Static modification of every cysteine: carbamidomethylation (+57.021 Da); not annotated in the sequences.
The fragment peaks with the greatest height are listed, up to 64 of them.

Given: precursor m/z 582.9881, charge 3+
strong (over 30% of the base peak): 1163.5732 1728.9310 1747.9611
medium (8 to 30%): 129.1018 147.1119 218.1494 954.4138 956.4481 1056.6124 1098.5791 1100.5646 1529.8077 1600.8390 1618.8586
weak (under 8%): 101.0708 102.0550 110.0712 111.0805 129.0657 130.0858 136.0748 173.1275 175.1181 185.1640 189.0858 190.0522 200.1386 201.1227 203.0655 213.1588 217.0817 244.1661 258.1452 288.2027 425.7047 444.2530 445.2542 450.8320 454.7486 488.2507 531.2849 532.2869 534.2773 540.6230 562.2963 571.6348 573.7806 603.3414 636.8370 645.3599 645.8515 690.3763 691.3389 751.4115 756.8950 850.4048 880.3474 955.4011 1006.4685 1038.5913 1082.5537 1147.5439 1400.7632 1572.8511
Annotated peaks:
y1+ 147.1119
y2+ 218.1494
y9+ 1056.6124
b4+ 562.2963
b5+ 691.3389
b7++ 488.2507
b10++ 636.8370
b11+ 1400.7632
b12+ 1529.8077
b13+ 1600.8390
y1-H2O+ 129.1018
y1-NH3+ 130.0858
y2-H2O+ 200.1386
y2-NH3+ 201.1227
b12-NH3++ 756.8950
a13+ 1572.8511
imm Q 101.0708
imm E 102.0550
imm Y 136.0748
Peptide call: IRYEEQRPSLKEAK 99%
Monoisotopic mass: 1745.9424 Da
Mass error: +0.0 ppm
Matched intensity: 27%
Backbone bonds with an ion: 7 of 13
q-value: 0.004
Source protein: Nexilin (NEXN, Q0ZGT2)
Protein positions: 210-223
Species: Homo sapiens
Precursor neutral mass: 1745.942 Da
Residues the ladder does not order: I1-E4, Q6-R7, P8-L10

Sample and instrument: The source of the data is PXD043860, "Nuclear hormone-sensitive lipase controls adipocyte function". Species: Homo sapiens. The peptides come from proteins digested with trypsin. The data come from Q Exactive. Fragment peaks have been charge-reduced to 1+ wherever their charge could be determined.